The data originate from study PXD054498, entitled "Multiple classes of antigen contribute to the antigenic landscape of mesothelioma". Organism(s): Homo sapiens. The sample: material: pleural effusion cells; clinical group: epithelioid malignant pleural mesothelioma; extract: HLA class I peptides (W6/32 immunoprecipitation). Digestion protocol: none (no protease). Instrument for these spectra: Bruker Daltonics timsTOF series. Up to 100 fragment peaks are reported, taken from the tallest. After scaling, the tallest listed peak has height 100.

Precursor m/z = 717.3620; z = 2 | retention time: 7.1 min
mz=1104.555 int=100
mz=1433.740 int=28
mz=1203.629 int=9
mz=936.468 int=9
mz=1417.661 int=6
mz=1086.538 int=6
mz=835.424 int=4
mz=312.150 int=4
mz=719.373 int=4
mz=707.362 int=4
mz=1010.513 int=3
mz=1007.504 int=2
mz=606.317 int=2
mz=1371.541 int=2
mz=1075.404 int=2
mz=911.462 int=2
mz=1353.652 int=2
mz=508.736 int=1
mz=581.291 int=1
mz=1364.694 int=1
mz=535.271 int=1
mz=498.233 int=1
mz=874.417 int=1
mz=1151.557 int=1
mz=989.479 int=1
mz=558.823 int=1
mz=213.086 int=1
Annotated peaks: 606.317: y5, 707.362: y6, 835.424: y7, 936.468: y8, 1007.504: y9, 1104.555: y10, 1203.629: y11, 1086.538: y10-H2O, 213.086: b2-H2O, 312.150: b3-H2O, 581.291: b6-H2O
Ranking:
1. ETVPATQTQTTTR: almost certain
PTMs: none
Elemental formula: C58H100N18O24
Error: -4.4 ppm
Backbone bonds with an ion: 7 of 12
Species: Homo sapiens
Neutral mass: 1432.709 Da